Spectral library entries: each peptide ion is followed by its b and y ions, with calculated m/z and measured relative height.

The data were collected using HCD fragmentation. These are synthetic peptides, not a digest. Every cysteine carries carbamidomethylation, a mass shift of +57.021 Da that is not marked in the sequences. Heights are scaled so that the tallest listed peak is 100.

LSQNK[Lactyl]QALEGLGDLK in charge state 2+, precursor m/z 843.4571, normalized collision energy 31
[147.1128, 38] = y1|[201.1234, 16] = b2|[260.1969, 71] = y2|[329.1819, 19] = b3|
[366.2003, 1] = y7(2+)|[375.2238, 18] = y3|[422.7424, 1] = y8(2+)|[432.2453, 55] = y4|
[443.2249, 48] = b4|[545.3293, 16] = y5|[602.3508, 100] = y6|[643.3409, 35] = b5|
[679.3698, 4] = y12(2+)|[731.3934, 71] = y7|[743.3990, 5] = y13(2+)|[770.4043, 1] = b14(2+)|
[771.3995, 7] = b6|[786.9150, 2] = y14(2+)|[842.4366, 11] = b7|[844.4775, 88] = y8|
[915.5146, 93] = y9|[955.5207, 2] = b8|[1043.5731, 72] = y10|[1084.5634, 1] = b9|
[1141.5848, 4] = b10|[1243.6892, 25] = y11|[1254.6688, 1] = b11|[1311.6903, 1] = b12|
[1357.7322, 28] = y12|[1426.7173, 1] = b13|[1485.7908, 4] = y13|[1572.8228, 2] = y14

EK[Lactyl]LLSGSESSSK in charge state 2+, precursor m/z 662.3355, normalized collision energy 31
[147.1128, 37] = y1|[234.1448, 6] = y2|[321.1768, 8] = y3|[330.1660, 65] = b2|
[394.2134, 1] = b7(2+)|[443.2500, 34] = b3|[497.7562, 6] = y10(2+)|[556.3341, 1] = b4|
[597.8143, 1] = y11(2+)|[624.2835, 15] = y6|[681.3050, 54] = y7|[768.3370, 100] = y8|
[787.4196, 1] = b7|[881.4211, 69] = y9|[916.4622, 1] = b8|[994.5051, 68] = y10|
[1003.4942, 1] = b9

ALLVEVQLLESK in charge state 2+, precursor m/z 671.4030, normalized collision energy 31
[147.1128, 16] = y1|[185.1284, 100] = b2|[234.1448, 23] = y2|[298.2125, 63] = b3|
[363.1874, 15] = y3|[397.2809, 6] = b4|[408.7449, 1] = y7(2+)|[476.2715, 19] = y4|
[522.8004, 1] = y9(2+)|[526.3235, 2] = b5|[589.3555, 9] = y5|[625.3920, 9] = b6|
[717.4141, 9] = y6|[816.4825, 30] = y7|[866.5346, 1] = b8|[945.5251, 57] = y8|
[979.6187, 1] = b9|[1044.5935, 42] = y9|[1157.6776, 10] = y10

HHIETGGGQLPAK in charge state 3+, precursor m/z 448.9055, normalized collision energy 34
[138.0662, 1] = b2(2+)|[147.1128, 21] = y1|[158.1050, 1] = y3(2+)|[194.6082, 2] = b3(2+)|
[214.6470, 1] = y4(2+)|[218.1499, 16] = y2|[259.1295, 14] = b4(2+)|[275.1251, 80] = b2|
[309.6534, 5] = b5(2+)|[315.2027, 100] = y3|[335.6978, 1] = y7(2+)|[338.1641, 5] = b6(2+)|
[366.6748, 5] = b7(2+)|[388.2092, 25] = b3|[395.1855, 2] = b8(2+)|[414.7323, 1] = y9(2+)|
[428.2867, 25] = y4|[517.2518, 18] = b4|[556.3453, 3] = y5|[613.3668, 12] = y6|
[618.2994, 2] = b5|[670.3882, 19] = y7|[675.3209, 2] = b6|[727.4097, 27] = y8|
[732.3423, 2] = b7|[789.3638, 3] = b8|[828.4574, 7] = y9|[917.4224, 5] = b9|
[1030.5065, 1] = b10

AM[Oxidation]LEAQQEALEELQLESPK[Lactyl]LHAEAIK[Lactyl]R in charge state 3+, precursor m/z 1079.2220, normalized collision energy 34
[175.1190, 100] = y1|[219.0798, 54] = b2|[332.1638, 16] = b3|[375.2350, 16] = y2|
[461.2065, 14] = b4|[532.2436, 17] = b5|[653.8775, 19] = y10(2+)|[896.4948, 34] = y7|
[917.4033, 16] = b8|[1009.5789, 20] = y8|[1306.7478, 47] = y10|[1393.7798, 23] = y11|
[1522.8224, 32] = y12|[1635.9065, 17] = y13

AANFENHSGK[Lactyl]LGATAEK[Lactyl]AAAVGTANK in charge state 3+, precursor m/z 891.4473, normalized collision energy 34
[143.0815, 11] = b2|[147.1128, 15] = y1|[257.1244, 18] = b3|[261.1557, 31] = y2|
[332.1928, 24] = y3|[404.1928, 4] = b4|[433.2405, 19] = y4|[490.2620, 90] = y5|
[501.7826, 7] = y10(2+)|[564.7571, 15] = b10(2+)|[589.3304, 51] = y6|[649.8098, 17] = b12(2+)|
[652.3463, 5] = y13(2+)|[660.3675, 52] = y7|[731.4046, 83] = y8|[735.8522, 5] = b14(2+)|
[771.3708, 4] = b15(2+)|[784.3373, 11] = b7|[802.4418, 100] = y9|[871.3693, 12] = b8|
[928.3907, 15] = b9|[1002.5579, 41] = y10|[1120.5508, 6] = b22(2+)|[1128.5068, 65] = b10|
[1131.6005, 46] = y11|[1202.6376, 24] = y12|[1241.5909, 40] = b11|[1265.6302, 4] = y24(2+)|
[1298.6124, 21] = b12|[1303.6852, 19] = y13|[1369.6495, 30] = b13|[1470.6971, 15] = b14|
[1541.7343, 5] = b15|[1670.7769, 20] = b16

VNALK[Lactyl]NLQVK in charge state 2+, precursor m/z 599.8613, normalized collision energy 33
[147.1128, 24] = y1|[214.1186, 80] = b2|[246.1812, 15] = y2|[285.1557, 60] = b3|
[374.2398, 17] = y3|[398.2398, 3] = b4|[401.2451, 4] = y6(2+)|[457.7871, 12] = y7(2+)|
[487.3239, 16] = y4|[493.3057, 6] = y8(2+)|[550.3271, 2] = y9(2+)|[598.3559, 2] = b5|
[601.3668, 52] = y5|[801.4828, 100] = y6|[914.5670, 51] = y7|[985.6041, 62] = y8|
[1099.6470, 17] = y9

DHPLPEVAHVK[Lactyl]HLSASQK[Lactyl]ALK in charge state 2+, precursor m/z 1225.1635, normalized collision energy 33
[253.0931, 100] = b2|[260.1969, 9] = y2|[331.2340, 10] = y3|[350.1459, 40] = b3|
[463.2299, 40] = b4|[531.3501, 19] = y4|[746.4407, 13] = y6|[788.3937, 9] = b7|
[817.4778, 7] = y7|[859.4308, 10] = b8|[904.5098, 20] = y8|[959.9921, 7] = b17(2+)|
[994.0522, 52] = y17(2+)|[996.4897, 15] = b9|[1017.5939, 15] = y9|[1060.0502, 9] = b18(2+)|
[1095.5582, 32] = b10|[1095.5687, 32] = b19(2+)|[1099.1206, 67] = y19(2+)|[1152.1107, 13] = b20(2+)|
[1154.6528, 38] = y10|[1167.6500, 31] = y20(2+)|[1295.6743, 11] = b11|[1354.7689, 27] = y11|
[1432.7332, 12] = b12|[1453.8373, 14] = y12|[1590.8962, 18] = y13|[1661.9333, 19] = y14|
[1761.0017, 10] = y15|[1987.0970, 26] = y17

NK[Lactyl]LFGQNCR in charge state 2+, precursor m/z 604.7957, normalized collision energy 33
[175.1190, 24] = y1|[315.1663, 100] = b2|[335.1496, 2] = y2|[428.2504, 26] = b3|
[437.7245, 6] = b7(2+)|[449.1925, 11] = y3|[517.7398, 3] = b8(2+)|[575.3188, 2] = b4|
[634.2726, 5] = y5|[874.4418, 15] = b7